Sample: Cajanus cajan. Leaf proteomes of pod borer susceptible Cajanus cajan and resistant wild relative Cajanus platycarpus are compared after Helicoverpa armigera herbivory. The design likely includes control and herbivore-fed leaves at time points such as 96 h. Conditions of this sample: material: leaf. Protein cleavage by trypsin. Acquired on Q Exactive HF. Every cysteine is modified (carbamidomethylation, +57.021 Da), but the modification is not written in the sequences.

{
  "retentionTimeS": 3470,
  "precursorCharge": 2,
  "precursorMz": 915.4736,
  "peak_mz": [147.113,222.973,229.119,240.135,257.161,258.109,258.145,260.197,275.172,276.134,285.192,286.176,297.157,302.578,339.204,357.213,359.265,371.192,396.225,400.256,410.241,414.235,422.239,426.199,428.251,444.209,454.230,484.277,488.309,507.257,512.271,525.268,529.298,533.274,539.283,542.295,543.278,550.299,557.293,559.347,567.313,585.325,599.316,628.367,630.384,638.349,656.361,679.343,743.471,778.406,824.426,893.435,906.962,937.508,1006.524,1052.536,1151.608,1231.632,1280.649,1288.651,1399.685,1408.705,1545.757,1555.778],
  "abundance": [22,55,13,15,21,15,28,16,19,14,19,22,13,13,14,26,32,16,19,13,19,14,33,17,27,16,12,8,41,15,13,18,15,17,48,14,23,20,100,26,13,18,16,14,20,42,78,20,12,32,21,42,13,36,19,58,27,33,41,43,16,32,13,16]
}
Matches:
  KGVEQGPQIDVEQFQK, probability 0.99
Mods: none; Chemical formula: C80H128N22O27; Matched intensity: 50%; Bonds covered: 12 of 15; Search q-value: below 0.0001; From protein: aldehyde dehydrogenase (NAD(+)) (KK1_046552, A0A151QQW4); Residues: 370-385; Protein's organism: Cajanus cajan; Stretches of unproven order: K1-V3, P7-Q8
Fragment annotation: 147.113 y1 | 275.172 y2 | 422.239 y3 | 550.299 y4 | 679.343 y5 | 778.406 y6 | 893.435 y7 | 1006.524 y8 | 1231.632 y10 | 1288.651 y11 | 1545.757 y13 | 285.192 b3 | 414.235 b4 | 542.295 b5 | 599.316 b6 | 824.426 b8 | 937.508 b9 | 1052.536 b10 | 1151.608 b11 | 1280.649 b12 | 1408.705 b13 | 1555.778 b14 | 257.161 y2-H2O | 258.145 y2-NH3 | 533.274 y4-NH3 | 1399.685 y12-NH3 | 396.225 b4-H2O | 525.268 b5-NH3 | 906.962 parent-NH3²⁺ | 229.119 int. VE | 258.109 int. EQ | 276.134 int. QF | 339.204 int. PQI | 454.230 int. PQID